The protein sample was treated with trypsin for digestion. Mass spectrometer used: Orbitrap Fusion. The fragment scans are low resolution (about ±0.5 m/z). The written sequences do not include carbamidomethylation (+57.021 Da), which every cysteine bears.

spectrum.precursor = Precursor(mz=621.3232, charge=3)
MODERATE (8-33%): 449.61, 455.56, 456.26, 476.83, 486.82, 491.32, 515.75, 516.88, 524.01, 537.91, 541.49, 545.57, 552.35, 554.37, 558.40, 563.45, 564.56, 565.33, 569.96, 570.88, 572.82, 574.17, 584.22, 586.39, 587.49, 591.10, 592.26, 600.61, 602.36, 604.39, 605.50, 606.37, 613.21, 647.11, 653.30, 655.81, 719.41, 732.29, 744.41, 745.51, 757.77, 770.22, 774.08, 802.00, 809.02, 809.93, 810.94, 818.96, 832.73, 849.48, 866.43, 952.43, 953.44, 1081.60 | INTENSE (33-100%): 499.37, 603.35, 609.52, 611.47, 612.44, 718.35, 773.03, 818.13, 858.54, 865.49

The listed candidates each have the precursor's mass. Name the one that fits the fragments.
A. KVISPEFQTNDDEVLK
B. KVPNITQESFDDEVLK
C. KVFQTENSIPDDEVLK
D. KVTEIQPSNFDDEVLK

The answer is B. b and y ions matched in the spectrum: 9 for A, 17 for B, 10 for C and 9 for D.

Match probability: 99%
Fragment matches:
476.83 y8^2
499.37 b9^2
541.49 y9^2
552.35 b5
572.82 b10^2
603.35 y5
653.30 b6
655.81 y11^2
718.35 y6
719.41 y6 13C
802.00 b14^2
818.13 y14^2
858.54 b15^2
865.49 y7
866.43 y7 13C
952.43 y8
953.44 y8 13C
1081.60 y9